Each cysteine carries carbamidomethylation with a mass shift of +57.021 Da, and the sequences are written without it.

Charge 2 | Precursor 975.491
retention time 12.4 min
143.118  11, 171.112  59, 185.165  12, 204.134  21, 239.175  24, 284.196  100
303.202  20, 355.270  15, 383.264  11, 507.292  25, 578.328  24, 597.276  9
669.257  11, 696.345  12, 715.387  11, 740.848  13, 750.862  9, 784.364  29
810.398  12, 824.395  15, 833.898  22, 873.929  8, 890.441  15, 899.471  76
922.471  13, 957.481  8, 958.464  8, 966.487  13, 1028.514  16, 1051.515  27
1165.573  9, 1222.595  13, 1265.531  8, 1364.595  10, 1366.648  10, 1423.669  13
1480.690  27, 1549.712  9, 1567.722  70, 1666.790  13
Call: VALVSGGGSGHEPSHAGFVGK
Chance of being right: 99%
Molecular formula: C85H132N26O27
Calculated mass: 1948.9755 Da
Intensity explained: 87%
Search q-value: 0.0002
From protein: phosphoenolpyruvate--glycerone phosphotransferase (dhaK, F4LVR8)
Organism: Tepidanaerobacter acetatoxydans
Fragment annotation:
143.118  11 "a2", 171.112  59 "b2", 185.165  12 "?", 204.134  21 "y2", 239.175  24 "?", 284.196  100 "b3"
303.202  20 "y3", 355.270  15 "a4", 383.264  11 "b4", 507.292  25 "y5", 578.328  24 "y6", 597.276  9 "internal-PSHAGF"
669.257  11 "?", 696.345  12 "?", 715.387  11 "y7", 740.848  13 "y16++", 750.862  9 "b17++", 784.364  29 "y17++"
810.398  12 "?", 824.395  15 "b18++", 833.898  22 "y18++", 873.929  8 "b19++", 890.441  15 "y19++", 899.471  76 "y9"
922.471  13 "b11", 957.481  8 "?", 958.464  8 "?", 966.487  13 "precursor-H2O++", 1028.514  16 "y10", 1051.515  27 "b12"
1165.573  9 "y11", 1222.595  13 "y12", 1265.531  8 "?", 1364.595  10 "?", 1366.648  10 "y14", 1423.669  13 "y15"
1480.690  27 "y16", 1549.712  9 "y17-H2O", 1567.722  70 "y17", 1666.790  13 "y18"

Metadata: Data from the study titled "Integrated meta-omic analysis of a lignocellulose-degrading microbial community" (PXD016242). Recorded for this sample: organism: SEM1b microbial consortium (Ruminiclostridium thermocellum, Coprothermobacter proteolyticus, Methanothermobacter thermautotrophicus and others); material: cells from culture; medium: spruce cellulose medium; time: 18 h. Proteolysis was carried out with trypsin. MS2 spectra: HCD, acquired on Q Exactive.